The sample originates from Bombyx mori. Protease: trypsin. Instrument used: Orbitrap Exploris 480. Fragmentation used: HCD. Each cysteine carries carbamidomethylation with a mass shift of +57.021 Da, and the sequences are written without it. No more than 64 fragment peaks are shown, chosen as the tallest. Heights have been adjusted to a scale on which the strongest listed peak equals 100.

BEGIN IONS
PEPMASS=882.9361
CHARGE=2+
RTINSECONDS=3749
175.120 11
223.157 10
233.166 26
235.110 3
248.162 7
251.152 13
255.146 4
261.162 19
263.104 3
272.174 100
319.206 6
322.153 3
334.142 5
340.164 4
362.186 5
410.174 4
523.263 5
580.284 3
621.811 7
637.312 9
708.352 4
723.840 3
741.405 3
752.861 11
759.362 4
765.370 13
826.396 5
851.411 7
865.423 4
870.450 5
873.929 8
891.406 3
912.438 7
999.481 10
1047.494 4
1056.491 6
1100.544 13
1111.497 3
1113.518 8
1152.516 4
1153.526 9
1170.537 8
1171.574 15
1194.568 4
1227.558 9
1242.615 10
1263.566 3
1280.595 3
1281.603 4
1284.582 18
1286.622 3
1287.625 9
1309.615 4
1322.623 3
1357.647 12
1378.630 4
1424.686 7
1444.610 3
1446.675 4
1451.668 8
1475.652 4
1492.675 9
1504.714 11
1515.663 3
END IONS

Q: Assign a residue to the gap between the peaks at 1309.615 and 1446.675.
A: The residue mass of histidine (H) is 137.059, which matches the gap of 137.060.

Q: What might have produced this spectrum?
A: LFFDAATEEREHATK
Posterior probability: 99%

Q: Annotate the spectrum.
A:
* 248.162 = y2+
* 741.405 = y6+
* 870.450 = y7+
* 1100.544 = y9+
* 1171.574 = y10+
* 1242.615 = y11+
* 621.811 = y11++
* 1357.647 = y12+
* 1504.714 = y13+
* 752.861 = y13++
* 826.396 = y14++
* 261.162 = b2+
* 523.263 = b4+
* 1309.615 = b11+
* 1446.675 = b12+
* 723.840 = b12++
* 759.362 = b13++
* 233.166 = a2+
* 873.929 = prec-H2O++
* 334.142 = int(FDA)
* 410.174 = int(FFD)
Likely also present: FSSCGGGGGSFGAGGGFGSR (2+), giving y1+ 175.120, b2+ 235.110, y6+ 580.284, y7+ 637.312, y8+ 708.352, y9+ 765.370, y10+ 912.438, y12+ 1056.491, y13+ 1113.518, y14+ 1170.537, y15+ 1227.558, y16+ 1284.582, y17+ 1444.610